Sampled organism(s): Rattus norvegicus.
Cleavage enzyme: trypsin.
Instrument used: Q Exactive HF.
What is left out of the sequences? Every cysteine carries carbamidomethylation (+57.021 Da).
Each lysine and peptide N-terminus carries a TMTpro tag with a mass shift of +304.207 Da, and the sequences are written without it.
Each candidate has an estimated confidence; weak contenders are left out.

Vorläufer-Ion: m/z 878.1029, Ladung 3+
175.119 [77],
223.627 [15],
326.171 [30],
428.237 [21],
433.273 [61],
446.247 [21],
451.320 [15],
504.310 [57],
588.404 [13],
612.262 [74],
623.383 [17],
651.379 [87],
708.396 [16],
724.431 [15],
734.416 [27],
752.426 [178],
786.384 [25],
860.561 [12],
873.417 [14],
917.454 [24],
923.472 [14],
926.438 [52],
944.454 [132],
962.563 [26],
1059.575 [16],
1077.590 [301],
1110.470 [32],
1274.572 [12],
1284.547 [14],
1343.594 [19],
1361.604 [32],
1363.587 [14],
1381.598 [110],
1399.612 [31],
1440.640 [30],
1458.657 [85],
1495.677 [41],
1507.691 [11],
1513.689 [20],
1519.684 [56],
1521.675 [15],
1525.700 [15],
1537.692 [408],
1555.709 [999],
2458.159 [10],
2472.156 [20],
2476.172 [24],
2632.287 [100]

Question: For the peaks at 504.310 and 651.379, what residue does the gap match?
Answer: The peaks are 147.069 apart, matching phenylalanine (F) with residue mass 147.068.

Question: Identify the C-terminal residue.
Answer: Residue: arginine (R).

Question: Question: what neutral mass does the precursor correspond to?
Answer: By the relation M = (m/z − 1.00728) × 3, M is 2631.287 Da.

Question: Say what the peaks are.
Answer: y(1) +R at 175.12, y(3) +RD at 446.25, y(3)++ at 223.63, y(7) at 786.38, y(8) +S at 873.42, y(9) +A at 944.45, y(13) at 1274.57, y(14) +S at 1361.60, y(15) +P at 1458.66, y(16) +P at 1555.71, b(1) +Q at 433.27, b(2) +A at 504.31, b(3) +F at 651.38, b(4) +T at 752.43, b(6) +PI at 962.56, b(7) +D at 1077.59, b(22) at 2458.16, y(3)-H2O at 428.24, y(9)-H2O at 926.44, y(14)-H2O at 1343.59, y(15)-H2O at 1440.64, y(16)-H2O at 1537.69, b(4)-H2O at 734.42, b(7)-H2O at 1059.58, a(3) at 623.38, a(4) at 724.43, precursor at 2632.29, int(PID) at 326.17

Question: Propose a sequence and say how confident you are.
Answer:
1. QAFTPIDPPSGSADASPAGDRDR - confident, 99%

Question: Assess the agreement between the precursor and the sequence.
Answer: The deviation from the calculated m/z of 878.1023 is +0.7 ppm.

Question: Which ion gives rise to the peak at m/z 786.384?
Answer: m/z: 786.384 | Ion: y(7) | Description: the last 7 residues (PAGDRDR), charge 1+

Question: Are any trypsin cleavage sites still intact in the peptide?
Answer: The sequence shows 1: after R21.